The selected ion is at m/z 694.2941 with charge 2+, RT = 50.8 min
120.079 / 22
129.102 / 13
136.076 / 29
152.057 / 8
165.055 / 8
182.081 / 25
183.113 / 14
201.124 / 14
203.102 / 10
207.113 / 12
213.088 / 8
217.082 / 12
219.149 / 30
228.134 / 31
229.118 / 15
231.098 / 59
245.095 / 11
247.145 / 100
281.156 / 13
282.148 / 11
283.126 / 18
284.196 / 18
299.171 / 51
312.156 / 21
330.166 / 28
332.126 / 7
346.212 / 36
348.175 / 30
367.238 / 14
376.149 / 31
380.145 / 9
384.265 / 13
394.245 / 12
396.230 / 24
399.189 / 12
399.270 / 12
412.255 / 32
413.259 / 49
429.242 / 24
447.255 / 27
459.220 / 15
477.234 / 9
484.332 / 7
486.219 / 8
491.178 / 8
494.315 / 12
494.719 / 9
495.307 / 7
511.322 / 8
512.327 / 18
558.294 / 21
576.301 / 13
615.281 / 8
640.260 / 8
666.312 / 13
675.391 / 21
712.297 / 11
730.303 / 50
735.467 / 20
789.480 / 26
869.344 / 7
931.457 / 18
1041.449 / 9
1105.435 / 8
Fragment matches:
y(1): 182.081
y(2): 283.126
b(2): 245.095
b(3): 332.126
b(6): 615.281
b(7): 730.303
b(10): 1105.435
y(3)-H2O: 380.145
y(5)-H2O: 640.260
b(7)-H2O: 712.297
b(10)-CH4SO: 1041.449
imm. Y: 136.076
Match: M[+15.9949]PSPSVDPYDTY
Confidence: high, 90%
PTMs: oxidation on M1
Elemental formula: C61H86N12O23S
Calculated mass: 1386.5649 Da
Mass error: +6.3 ppm
Matched intensity: 16%
Cleavages seen: 6 of 11
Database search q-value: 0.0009
From protein: Striatin-3 (STRN3, Q13033)
Observed mass: 1386.574 Da

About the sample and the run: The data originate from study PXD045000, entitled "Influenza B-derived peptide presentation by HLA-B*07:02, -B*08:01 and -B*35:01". Source species: Homo sapiens. Sample conditions: strain: C1R.B*35:01; material: B-lymphoblastoid cells; genotype: transfected with HLA-B*35:01; treatment: uninfected; extract: HLA class I peptides immunopurified with W6/32 antibody; fraction: pool 7. Sample preparation did not include digestion with a protease. MS instrument: Q Exactive.